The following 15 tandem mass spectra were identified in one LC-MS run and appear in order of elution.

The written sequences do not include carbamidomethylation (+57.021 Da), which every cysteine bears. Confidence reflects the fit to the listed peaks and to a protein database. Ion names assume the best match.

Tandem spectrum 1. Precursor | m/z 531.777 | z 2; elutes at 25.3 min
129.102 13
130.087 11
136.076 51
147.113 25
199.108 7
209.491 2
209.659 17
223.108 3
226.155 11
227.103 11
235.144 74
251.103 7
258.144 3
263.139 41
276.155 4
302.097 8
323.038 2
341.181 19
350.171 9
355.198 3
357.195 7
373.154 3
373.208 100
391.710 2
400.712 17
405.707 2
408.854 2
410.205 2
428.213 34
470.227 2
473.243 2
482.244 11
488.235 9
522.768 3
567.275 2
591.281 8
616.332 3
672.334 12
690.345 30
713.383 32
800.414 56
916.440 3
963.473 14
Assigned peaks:
147.11 → y1 +K
276.16 → y2 +E
373.21 → y3 +P
488.24 → y4 +D
616.33 → y5 +K
713.38 → y6 +P
357.20 → y6(2+)
800.41 → y7 +S
400.71 → y7(2+)
963.47 → y8 +Y
482.24 → y8(2+)
263.14 → b2 +VY
350.17 → b3 +S
690.35 → b6 +PKD
916.44 → b8 +PE
129.10 → y1-H2O
130.09 → y1-NH3
258.14 → y2-H2O
355.20 → y3-H2O
470.23 → y4-H2O
391.71 → y7-H2O(2+)
672.33 → b6-H2O
235.14 → a2
522.77 → precursor-H2O(2+)
199.11 → int PE-CO
223.11 → int YS-CO
226.16 → int PK
227.10 → int PE
251.10 → int YS
341.18 → int PKD
428.21 → int SPKD
567.28 → int PKDPE
136.08 → Imm-Y
Best candidate: VYSPKDPEK (confidence 99%)

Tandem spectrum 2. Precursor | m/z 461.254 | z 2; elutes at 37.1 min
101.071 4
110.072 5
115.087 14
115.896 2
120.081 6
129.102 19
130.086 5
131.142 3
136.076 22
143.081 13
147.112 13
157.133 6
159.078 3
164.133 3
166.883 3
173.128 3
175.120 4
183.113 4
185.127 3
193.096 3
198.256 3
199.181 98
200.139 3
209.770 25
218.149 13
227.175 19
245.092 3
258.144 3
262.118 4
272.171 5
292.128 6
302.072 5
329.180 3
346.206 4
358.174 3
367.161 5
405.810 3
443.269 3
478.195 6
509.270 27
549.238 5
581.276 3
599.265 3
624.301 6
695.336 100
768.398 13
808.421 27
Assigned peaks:
147.11 → y1 +K
218.15 → y2 +A
346.21 → y3 +Q
509.27 → y4 +Y
624.30 → y5 +D
695.34 → y6 +A
808.42 → y7 +I
227.18 → b2 +II
129.10 → y1-H2O
130.09 → y1-NH3
200.14 → y2-H2O
329.18 → y3-NH3
199.18 → a2
157.13 → int IA-CO
185.13 → int IA
292.13 → int YQ
478.20 → int ADYQ
101.07 → Imm-Q
136.08 → Imm-Y
Best candidate: IIADYQAK (confidence 99%)

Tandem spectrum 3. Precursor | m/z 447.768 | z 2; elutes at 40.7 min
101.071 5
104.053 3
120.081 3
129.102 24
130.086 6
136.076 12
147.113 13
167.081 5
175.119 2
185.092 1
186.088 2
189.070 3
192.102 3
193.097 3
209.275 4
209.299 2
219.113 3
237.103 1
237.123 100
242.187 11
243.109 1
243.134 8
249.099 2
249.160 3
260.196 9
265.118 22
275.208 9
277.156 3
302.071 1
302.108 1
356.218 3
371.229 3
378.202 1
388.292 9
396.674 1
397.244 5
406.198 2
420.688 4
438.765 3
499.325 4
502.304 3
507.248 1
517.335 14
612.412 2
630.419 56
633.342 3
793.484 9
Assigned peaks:
147.11 → y1 +K
275.21 → y2 +K
388.29 → y3 +L
517.34 → y4 +E
630.42 → y5 +L
793.48 → y6 +Y
397.24 → y6(2+)
265.12 → b2 +TY
378.20 → b3 +L
507.25 → b4 +E
129.10 → y1-H2O
130.09 → y1-NH3
499.33 → y4-H2O
612.41 → y5-H2O
237.12 → a2
438.77 → precursor-H2O(2+)
242.19 → int LK
243.13 → int LE
249.16 → int YL-CO
277.16 → int YL
356.22 → int LEL
371.23 → int ELK
406.20 → int YLE
136.08 → Imm-Y
Best candidate: TYLELKK (confidence 99%)
Protein match: D-alanine--D-alanyl carrier protein ligase (dltA, A0A3S6QSW9)

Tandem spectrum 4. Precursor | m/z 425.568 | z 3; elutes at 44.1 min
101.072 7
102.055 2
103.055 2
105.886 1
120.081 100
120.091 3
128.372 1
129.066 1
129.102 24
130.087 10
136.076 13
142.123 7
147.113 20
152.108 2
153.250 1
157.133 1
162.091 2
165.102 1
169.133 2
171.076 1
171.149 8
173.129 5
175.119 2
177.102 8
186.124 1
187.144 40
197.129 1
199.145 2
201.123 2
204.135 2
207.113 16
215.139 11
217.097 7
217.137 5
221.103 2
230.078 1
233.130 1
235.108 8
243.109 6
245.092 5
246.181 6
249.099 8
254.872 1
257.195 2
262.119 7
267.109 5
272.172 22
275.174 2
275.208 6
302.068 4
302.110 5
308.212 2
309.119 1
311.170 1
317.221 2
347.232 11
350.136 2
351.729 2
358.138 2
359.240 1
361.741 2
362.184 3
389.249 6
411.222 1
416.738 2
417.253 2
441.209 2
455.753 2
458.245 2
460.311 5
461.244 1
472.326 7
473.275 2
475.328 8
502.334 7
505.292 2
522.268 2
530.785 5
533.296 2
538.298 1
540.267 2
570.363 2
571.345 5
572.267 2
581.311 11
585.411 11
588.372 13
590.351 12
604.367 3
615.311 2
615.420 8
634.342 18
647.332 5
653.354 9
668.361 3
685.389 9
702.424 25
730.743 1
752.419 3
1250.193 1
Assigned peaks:
147.11 → y1 +K
275.21 → y2 +K
475.33 → y4 +SL
590.35 → y5 +D
473.28 → y8(2+) +NQL
530.79 → y9(2+) +D
581.31 → y10(2+) +T
215.14 → b2 +LT
572.27 → b5 +DNQ
129.10 → y1-H2O
130.09 → y1-NH3
257.20 → y2-H2O
522.27 → y9-NH3(2+)
197.13 → b2-H2O
187.14 → a2
358.14 → int DNQ
101.07 → Imm-Q
Best candidate: LTDNQLDSLKK (confidence 99%)
Protein match: Deoxynucleoside kinase (BSQ49_00210, A0A3Q8CBT7)

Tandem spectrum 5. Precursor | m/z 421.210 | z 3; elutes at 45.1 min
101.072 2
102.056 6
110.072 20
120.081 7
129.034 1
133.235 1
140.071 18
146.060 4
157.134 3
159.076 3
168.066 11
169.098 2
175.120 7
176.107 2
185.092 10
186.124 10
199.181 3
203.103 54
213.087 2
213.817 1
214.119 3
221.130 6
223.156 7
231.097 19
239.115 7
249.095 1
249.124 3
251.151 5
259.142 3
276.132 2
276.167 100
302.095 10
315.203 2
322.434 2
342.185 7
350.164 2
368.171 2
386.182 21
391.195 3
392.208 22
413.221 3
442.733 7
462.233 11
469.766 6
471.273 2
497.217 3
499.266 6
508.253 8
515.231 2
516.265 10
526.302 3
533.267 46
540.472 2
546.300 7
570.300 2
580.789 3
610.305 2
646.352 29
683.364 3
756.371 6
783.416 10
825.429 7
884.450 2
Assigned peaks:
175.12 → y1 +R
276.17 → y2 +T
391.20 → y3 +D
462.23 → y4 +A
533.27 → y5 +A
646.35 → y6 +I
783.42 → y7 +H
392.21 → y7(2+)
884.45 → y8 +T
442.73 → y8(2+)
516.27 → y9(2+) +F
580.79 → y10(2+) +E
231.10 → b2 +TE
259.14 → y2-NH3
213.09 → b2-H2O
203.10 → a2
221.13 → int FT-CO
223.16 → int HI-CO
239.12 → int TH
249.12 → int FT
251.15 → int HI
368.17 → int FTH-H2O
386.18 → int FTH
499.27 → int FTHI
102.06 → Imm-E
110.07 → Imm-H
120.08 → Imm-F
Best candidate: TEFTHIAADTR (confidence 99%)
Protein match: Tagatose-6-phosphate kinase (BSQ49_00325, A0A3Q8CAS1)

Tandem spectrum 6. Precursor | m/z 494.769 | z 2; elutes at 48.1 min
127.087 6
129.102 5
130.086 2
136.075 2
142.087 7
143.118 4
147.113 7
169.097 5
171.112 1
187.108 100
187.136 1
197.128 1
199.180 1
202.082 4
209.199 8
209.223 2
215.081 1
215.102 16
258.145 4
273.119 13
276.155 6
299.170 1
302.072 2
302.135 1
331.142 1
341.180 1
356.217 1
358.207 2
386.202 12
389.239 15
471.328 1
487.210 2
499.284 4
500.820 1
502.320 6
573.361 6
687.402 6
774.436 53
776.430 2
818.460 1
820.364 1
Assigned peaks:
147.11 → y1 +K
276.16 → y2 +E
389.24 → y3 +I
502.32 → y4 +I
573.36 → y5 +A
687.40 → y6 +N
774.44 → y7 +S
215.10 → b2 +DV
302.14 → b3 +S
487.21 → b5 +NA
129.10 → y1-H2O
130.09 → y1-NH3
258.15 → y2-H2O
187.11 → a2
202.08 → int SN
273.12 → int SNA
299.17 → int NAI
356.22 → int IIE
386.20 → int SNAI
Best candidate: DVSNAIIEK (confidence 99%)
Protein match: Signal recognition particle receptor FtsY (ftsY, A0A3Q8CXS4)

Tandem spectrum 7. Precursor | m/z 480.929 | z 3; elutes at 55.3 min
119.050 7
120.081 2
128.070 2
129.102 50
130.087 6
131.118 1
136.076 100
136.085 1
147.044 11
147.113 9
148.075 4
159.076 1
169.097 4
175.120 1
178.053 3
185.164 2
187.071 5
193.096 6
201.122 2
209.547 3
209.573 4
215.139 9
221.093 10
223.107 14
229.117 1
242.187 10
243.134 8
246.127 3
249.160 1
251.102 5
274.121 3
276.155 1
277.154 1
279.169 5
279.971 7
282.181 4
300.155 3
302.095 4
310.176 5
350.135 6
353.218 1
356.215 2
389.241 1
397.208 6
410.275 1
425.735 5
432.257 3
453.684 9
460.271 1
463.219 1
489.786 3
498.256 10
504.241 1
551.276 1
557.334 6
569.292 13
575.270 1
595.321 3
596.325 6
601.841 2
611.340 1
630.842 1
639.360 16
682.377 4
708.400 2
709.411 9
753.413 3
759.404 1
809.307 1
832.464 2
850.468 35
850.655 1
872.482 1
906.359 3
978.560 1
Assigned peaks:
147.11 → y1 +K
310.18 → y2 +Y
397.21 → y3 +S
498.26 → y4 +T
569.29 → y5 +A
682.38 → y6 +L
753.41 → y7 +A
850.47 → y8 +P
425.74 → y8(2+)
978.56 → y9 +K
489.79 → y9(2+)
639.36 → y12(2+) +GEL
221.09 → b2 +YG
350.14 → b3 +E
463.22 → b4 +L
759.40 → b7 +KPA
872.48 → b8 +L
129.10 → y1-H2O
130.09 → y1-NH3
551.28 → y5-H2O
601.84 → y11-H2O(2+)
630.84 → y12-NH3(2+)
193.10 → a2
159.08 → int GE-CO
169.10 → int PA
187.07 → int GE
215.14 → int EL-CO
223.11 → int SY-CO
242.19 → int LK
243.13 → int EL
251.10 → int SY
282.18 → int PAL
300.16 → int GEL
353.22 → int PALA
410.28 → int LKPA
136.08 → Imm-Y
Best candidate: YGELKPALATSYK (confidence 99%)
Protein match: Peptide-binding protein (BSQ49_05390, A0A3S6QP48)

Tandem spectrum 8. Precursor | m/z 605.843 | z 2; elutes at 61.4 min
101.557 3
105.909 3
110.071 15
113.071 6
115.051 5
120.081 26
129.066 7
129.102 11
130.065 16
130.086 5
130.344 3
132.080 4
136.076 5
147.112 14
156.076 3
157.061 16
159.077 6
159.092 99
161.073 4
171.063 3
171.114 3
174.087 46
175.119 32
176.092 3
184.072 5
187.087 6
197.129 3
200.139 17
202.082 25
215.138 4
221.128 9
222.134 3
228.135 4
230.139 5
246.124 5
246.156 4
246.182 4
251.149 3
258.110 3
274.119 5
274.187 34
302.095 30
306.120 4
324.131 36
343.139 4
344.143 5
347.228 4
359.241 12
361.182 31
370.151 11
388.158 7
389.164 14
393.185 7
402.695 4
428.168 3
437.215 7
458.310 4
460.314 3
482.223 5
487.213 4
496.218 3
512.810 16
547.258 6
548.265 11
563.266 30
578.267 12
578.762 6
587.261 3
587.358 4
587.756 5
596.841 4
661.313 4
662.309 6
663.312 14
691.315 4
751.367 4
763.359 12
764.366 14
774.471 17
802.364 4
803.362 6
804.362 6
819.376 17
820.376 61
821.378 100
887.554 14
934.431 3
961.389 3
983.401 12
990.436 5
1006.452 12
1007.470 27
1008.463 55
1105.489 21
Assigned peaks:
147.11 → y1 +K
246.18 → y2 +V
347.23 → y3 +T
460.31 → y4 +L
774.47 → y7 +SQV
887.55 → y8 +L
512.81 → y9(2+) +H
324.13 → b3 +DAH
437.22 → b4 +L
751.37 → b7 +SQV
129.10 → y1-H2O
130.09 → y1-NH3
306.12 → b3-H2O
159.08 → a2
596.84 → precursor-H2O(2+)
110.07 → Imm-H
Best candidate: DAHLSQVLTVK (confidence 90%)
Protein match: Amino acid permease (BSQ49_03430, A0A3Q8C925)

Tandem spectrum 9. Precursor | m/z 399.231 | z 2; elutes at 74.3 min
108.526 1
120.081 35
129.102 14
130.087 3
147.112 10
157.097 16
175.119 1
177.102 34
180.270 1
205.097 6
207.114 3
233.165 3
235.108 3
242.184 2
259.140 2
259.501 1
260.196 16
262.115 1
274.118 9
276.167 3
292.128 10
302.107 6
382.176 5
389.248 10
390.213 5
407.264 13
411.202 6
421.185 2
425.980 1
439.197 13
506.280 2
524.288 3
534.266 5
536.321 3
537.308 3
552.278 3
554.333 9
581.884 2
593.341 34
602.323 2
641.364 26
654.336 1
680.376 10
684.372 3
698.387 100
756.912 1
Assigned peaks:
147.11 → y1 +K
260.20 → y2 +L
407.26 → y3 +F
554.33 → y4 +F
641.36 → y5 +S
698.39 → y6 +G
157.10 → b2 +VG
130.09 → y1-NH3
242.18 → y2-H2O
536.32 → y4-H2O
537.31 → y4-NH3
680.38 → y6-H2O
129.10 → a2
207.11 → int SF-CO
235.11 → int SF
274.12 → int GSF-H2O
292.13 → int GSF
382.18 → int SFF
439.20 → int GSFF
120.08 → Imm-F
Best candidate: VGSFFLK (confidence 99%)

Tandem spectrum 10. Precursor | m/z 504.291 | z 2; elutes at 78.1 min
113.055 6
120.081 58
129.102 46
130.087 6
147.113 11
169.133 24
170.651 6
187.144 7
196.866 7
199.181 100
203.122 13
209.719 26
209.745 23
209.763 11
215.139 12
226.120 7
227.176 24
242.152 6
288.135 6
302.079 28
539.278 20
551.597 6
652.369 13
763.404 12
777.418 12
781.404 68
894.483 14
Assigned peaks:
147.11 → y1 +K
539.28 → y5
652.37 → y6 +L
781.40 → y7 +E
894.48 → y8 +I
227.18 → b2 +II
129.10 → y1-H2O
130.09 → y1-NH3
763.40 → y7-H2O
199.18 → a2
120.08 → Imm-F
Best candidate: IIELGSFTK (confidence 99%)
Protein match: Transcriptional regulator (BSQ49_03840, A0A3S6QNE1)

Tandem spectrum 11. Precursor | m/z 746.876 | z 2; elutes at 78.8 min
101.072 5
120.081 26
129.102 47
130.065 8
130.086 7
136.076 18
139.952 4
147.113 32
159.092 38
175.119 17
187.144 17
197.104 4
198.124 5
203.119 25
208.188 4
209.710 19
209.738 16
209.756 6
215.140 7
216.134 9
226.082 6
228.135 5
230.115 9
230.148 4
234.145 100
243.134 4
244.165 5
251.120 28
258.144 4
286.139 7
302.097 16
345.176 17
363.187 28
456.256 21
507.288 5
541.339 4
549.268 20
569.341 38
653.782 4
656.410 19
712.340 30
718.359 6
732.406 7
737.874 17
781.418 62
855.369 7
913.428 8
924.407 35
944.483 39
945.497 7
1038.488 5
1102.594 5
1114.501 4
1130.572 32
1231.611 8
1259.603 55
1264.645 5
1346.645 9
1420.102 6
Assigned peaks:
147.11 → y1 +K
234.15 → y2 +S
363.19 → y3 +E
549.27 → y4 +W
924.41 → y7 +PDY
718.36 → y11(2+)
456.26 → b4
569.34 → b5 +I
781.42 → b7 +PD
944.48 → b8 +Y
1130.57 → b9 +W
1259.60 → b10 +E
1346.65 → b11 +S
129.10 → y1-H2O
130.09 → y1-NH3
216.13 → y2-H2O
345.18 → y3-H2O
197.10 → b2-NH3
1231.61 → a10
737.87 → precursor-H2O(2+)
215.14 → int LE-CO
243.13 → int LE
136.08 → Imm-Y
159.09 → Imm-W
Best candidate: GRLEIPDYWESK (confidence 99%)
Protein match: Oxidoreductase (BSQ49_08400, A0A3Q8CMA5)

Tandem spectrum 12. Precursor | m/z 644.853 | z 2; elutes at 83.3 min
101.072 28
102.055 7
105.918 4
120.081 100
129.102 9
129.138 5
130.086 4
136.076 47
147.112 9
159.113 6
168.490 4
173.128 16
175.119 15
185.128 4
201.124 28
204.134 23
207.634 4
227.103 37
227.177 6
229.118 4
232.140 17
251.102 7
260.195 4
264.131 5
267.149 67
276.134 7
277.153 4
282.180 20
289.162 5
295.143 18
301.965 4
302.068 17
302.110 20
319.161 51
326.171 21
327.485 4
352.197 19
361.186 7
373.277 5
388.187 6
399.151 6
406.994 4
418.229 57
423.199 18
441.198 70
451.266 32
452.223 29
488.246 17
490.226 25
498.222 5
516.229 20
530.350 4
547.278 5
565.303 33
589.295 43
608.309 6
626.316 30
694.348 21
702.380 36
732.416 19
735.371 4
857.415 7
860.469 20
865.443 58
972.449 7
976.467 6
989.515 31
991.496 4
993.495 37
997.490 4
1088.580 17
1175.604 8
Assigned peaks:
147.11 → y1 +K
260.20 → y2 +L
373.28 → y3 +L
732.42 → y6 +TEE
860.47 → y7 +Q
989.52 → y8 +E
1088.58 → y9 +V
1175.60 → y10 +S
201.12 → b2 +LS
129.10 → y1-H2O
130.09 → y1-NH3
282.18 → b3-H2O
173.13 → a2
101.07 → Imm-Q
102.06 → Imm-E
Best candidate: LSVEQTEELLK (confidence 90%)

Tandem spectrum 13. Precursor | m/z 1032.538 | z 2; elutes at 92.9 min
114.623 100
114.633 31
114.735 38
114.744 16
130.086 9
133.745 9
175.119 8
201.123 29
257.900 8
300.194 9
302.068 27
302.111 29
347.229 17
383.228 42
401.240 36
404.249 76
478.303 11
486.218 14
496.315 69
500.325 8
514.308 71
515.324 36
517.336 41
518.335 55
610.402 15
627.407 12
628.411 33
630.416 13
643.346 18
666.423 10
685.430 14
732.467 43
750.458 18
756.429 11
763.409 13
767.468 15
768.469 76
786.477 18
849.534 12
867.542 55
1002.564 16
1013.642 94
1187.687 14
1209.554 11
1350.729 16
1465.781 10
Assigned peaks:
175.12 → y1 +R
514.31 → y4 +PLE
643.35 → y5 +E
756.43 → y6 +I
1002.56 → y8 +FV
1187.69 → y10 +GK
1350.73 → y11 +Y
1465.78 → y12 +D
486.22 → b4
Best candidate: IEENLDYGKFVIEPLER (confidence 90%)
Protein match: DNA-directed RNA polymerase subunit alpha (rpoA, A0A3S6QM59)

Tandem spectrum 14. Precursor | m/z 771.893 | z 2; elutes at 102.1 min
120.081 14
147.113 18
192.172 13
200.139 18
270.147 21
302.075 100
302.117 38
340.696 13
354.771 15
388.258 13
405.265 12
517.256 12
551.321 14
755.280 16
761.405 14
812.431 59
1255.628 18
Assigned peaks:
147.11 → y1 +K
388.26 → y3 +LQ
551.32 → y4 +Y
812.43 → y6 +FN
1255.63 → y10
270.15 → b3-H2O
120.08 → Imm-F
Best candidate: SSIENSIFNYLQK (confidence 90%)
Protein match: GntR family transcriptional regulator (BSQ49_09975, A0A3Q8CY22)

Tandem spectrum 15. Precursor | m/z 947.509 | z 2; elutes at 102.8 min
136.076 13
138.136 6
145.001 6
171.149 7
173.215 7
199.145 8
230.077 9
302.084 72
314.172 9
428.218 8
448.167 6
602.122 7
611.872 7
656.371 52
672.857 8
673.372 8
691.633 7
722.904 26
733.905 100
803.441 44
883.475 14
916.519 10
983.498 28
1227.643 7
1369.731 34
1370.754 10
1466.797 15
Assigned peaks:
656.37 → y6
803.44 → y7 +F
916.52 → y8 +I
1369.73 → y12
1466.80 → y13 +P
733.91 → y13(2+)
199.15 → b2 +VV
314.17 → b3 +D
428.22 → b4 +N
171.15 → a2
230.08 → int DN
Best candidate: VVDNPPENLIFPGIVDR (confidence 90%)
Protein match: Glycosyltransferase (BSQ49_08735, A0A3Q8CCR7)

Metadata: Label-free proteomics of water kefir lactic acid bacteria (Lactobacillus nagelii and Lactobacillus hordei) grown alone or in co-culture with Saccharomyces cerevisiae, to predict metabolic exchange between bacteria and yeast. Cultures were grown in water kefir medium for 10 h in triplicate; this dataset holds a single-culture L. hordei run. Conditions of this sample: organism: Liquorilactobacillus hordei; strain: TMW 1.1822; material: whole culture cells; treatment: none (single culture); time: 10 hour; medium: water kefir medium. Cleavage enzyme: trypsin. Instrument: Q Exactive HF; fragmentation: HCD.